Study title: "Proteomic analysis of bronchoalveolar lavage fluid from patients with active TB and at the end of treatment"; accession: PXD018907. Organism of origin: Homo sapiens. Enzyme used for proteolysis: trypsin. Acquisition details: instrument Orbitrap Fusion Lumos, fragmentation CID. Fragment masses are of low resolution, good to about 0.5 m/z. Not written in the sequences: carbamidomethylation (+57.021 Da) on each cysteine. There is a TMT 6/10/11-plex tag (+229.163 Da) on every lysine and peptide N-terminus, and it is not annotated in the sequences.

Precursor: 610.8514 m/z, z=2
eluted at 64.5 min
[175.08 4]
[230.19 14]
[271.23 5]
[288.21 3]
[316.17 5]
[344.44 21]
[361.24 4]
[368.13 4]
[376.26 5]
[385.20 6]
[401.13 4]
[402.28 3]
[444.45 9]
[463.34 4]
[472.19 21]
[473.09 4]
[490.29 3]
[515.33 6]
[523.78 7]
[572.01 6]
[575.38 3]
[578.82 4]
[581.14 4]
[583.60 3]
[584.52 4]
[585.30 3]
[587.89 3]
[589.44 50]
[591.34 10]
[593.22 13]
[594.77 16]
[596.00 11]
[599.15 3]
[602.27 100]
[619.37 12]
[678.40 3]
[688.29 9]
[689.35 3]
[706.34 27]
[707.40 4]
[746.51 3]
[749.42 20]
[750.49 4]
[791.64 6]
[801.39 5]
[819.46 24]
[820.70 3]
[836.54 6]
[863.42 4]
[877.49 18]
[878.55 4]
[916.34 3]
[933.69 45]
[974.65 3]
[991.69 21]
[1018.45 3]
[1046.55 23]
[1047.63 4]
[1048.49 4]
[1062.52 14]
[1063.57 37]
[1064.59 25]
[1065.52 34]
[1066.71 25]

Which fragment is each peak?
175.08 is y1 | 288.21 is y2 | 402.28 is y3 | 515.33 is y4 | 749.42 is y6 | 877.49 is y7 | 472.19 is b2 | 619.37 is b3 | 706.34 is b4 | 819.46 is b5 | 933.69 is b6 | 1046.55 is b7 | 271.23 is y2-NH3 | 385.20 is y3-NH3 | 688.29 is b4-H2O | 801.39 is b5-H2O | 316.17 is a1 | 591.34 is a3 | 678.40 is a4 | 473.09 is b2 iso1 | 707.40 is b4 iso1 | 750.49 is y6 iso1 | 878.55 is y7 iso1 | 1047.63 is b7 iso1

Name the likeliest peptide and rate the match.
NQFSLNLR (99%)